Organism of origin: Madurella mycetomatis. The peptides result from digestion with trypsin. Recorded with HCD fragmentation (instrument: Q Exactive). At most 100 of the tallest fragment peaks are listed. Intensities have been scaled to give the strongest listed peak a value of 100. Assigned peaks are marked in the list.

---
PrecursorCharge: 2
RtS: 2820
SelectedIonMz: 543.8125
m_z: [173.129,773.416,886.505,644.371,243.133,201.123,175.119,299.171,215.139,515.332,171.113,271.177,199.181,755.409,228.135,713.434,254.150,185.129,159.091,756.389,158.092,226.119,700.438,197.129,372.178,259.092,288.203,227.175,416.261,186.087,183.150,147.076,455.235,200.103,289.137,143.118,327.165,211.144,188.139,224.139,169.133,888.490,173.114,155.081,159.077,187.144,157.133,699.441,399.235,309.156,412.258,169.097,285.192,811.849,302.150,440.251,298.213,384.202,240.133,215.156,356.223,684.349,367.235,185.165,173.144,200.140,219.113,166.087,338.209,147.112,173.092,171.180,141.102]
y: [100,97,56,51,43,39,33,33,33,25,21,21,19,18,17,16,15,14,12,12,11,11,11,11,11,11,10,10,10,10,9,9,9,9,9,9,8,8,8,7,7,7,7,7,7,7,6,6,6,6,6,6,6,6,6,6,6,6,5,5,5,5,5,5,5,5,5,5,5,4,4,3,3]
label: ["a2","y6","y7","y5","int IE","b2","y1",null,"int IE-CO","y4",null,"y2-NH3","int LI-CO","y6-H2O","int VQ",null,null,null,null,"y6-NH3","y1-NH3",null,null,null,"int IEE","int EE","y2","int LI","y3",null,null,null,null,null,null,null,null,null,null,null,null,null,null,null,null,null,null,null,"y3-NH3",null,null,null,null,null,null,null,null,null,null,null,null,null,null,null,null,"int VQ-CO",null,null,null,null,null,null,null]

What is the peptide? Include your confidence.
SLIEEVQLR (prob. 0.99)

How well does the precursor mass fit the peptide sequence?
theoretical_mz=543.8113; error=+2.2 ppm.

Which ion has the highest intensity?
m/z 173.129 is assigned as a2, that is, the first 2 residues (SL), charge 1+, minus CO.

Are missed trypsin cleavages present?
There are none.